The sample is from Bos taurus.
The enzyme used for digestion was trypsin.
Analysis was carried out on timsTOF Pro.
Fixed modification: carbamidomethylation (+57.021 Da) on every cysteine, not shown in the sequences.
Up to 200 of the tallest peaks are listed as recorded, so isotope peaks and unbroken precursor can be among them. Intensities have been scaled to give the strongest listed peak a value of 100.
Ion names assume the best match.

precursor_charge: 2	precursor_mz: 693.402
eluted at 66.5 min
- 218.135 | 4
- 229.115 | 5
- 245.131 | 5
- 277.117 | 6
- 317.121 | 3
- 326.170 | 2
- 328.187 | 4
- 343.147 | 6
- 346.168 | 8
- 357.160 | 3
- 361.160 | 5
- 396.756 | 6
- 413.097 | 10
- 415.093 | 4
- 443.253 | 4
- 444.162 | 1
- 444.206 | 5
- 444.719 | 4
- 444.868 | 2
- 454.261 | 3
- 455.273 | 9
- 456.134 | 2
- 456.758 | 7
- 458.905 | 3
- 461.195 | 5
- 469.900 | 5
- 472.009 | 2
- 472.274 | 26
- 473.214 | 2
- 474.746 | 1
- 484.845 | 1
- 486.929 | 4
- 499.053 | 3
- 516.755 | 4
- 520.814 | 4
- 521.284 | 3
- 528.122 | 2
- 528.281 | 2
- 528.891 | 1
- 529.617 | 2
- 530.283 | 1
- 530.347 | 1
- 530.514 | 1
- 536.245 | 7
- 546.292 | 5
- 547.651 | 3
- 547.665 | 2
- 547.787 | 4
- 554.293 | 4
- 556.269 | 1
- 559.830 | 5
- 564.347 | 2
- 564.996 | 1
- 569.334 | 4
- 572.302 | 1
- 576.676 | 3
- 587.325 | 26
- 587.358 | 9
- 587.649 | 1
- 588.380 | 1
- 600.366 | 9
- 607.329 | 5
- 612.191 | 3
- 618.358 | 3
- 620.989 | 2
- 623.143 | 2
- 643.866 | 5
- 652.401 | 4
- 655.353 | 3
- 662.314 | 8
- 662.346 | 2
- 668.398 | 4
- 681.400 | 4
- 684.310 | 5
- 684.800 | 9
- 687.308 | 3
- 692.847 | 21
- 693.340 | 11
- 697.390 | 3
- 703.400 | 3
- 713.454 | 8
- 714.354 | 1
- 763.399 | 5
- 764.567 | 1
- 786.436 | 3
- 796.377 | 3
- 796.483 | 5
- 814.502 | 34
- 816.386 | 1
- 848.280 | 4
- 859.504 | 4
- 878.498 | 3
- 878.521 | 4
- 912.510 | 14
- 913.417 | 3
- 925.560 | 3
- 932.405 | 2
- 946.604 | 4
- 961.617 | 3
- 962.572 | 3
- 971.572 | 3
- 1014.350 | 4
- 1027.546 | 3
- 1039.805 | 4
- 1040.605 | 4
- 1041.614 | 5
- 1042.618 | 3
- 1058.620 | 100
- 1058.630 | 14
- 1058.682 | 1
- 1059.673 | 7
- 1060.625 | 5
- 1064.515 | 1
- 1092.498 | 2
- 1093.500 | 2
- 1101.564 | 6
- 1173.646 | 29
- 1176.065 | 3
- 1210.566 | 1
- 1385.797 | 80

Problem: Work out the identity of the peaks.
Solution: 326.170 is int(LDP), 328.187 is b3, 454.261 is y4-H2O, 472.274 is y4, 520.814 is y9-H2O^2+, 554.293 is b5-H2O, 572.302 is b5, 587.325 is y10^2+, 600.366 is y5, 643.866 is y11^2+, 713.454 is y6, 786.436 is b7, 796.483 is y7-H2O, 814.502 is y7, 1040.605 is y9-H2O, 1041.614 is y9-H2O M+1, 1042.618 is y9-H2O M+2, 1058.620 is y9, 1173.646 is y10, 1385.797 is precursor

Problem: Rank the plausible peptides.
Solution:
  VLDPFTIKPLDK, probability 0.99

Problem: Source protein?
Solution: Transketolase (TKT, Q6B855), residues 531 to 542.

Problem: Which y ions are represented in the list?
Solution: y4, y5, y6, y7, y9, y10 and y11.

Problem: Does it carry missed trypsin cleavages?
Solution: No missed cleavages.